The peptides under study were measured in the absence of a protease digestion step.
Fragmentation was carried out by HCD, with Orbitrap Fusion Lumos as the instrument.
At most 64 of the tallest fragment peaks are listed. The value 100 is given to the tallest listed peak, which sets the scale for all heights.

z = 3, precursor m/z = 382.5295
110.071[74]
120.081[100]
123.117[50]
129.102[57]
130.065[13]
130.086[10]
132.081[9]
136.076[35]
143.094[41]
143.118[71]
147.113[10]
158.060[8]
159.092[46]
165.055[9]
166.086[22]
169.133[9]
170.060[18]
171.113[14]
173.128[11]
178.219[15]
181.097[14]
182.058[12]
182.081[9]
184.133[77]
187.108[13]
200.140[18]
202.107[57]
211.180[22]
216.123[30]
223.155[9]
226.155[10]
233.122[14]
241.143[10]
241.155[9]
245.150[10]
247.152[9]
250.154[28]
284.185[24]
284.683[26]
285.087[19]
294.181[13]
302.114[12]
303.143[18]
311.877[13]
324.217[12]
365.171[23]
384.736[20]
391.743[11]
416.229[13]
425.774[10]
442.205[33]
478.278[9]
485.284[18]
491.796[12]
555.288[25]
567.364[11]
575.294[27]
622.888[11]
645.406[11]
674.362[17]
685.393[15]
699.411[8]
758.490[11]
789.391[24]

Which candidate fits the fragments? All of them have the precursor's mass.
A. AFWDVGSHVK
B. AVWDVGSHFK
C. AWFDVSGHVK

B. Matched b and y ion counts: 1 for A, 7 for B and 1 for C.

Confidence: confident, 99%
Matched peaks: 147.113 [y1+], 294.181 [y2+], 216.123 [y3++], 575.294 [y5+], 674.362 [y6+], 789.391 [y7+], 171.113 [b2+], 129.102 [y1-H2O+], 130.086 [y1-NH3+], 143.118 [a2+], 110.071 [imm(H)], 120.081 [imm(F)], 159.092 [imm(W)]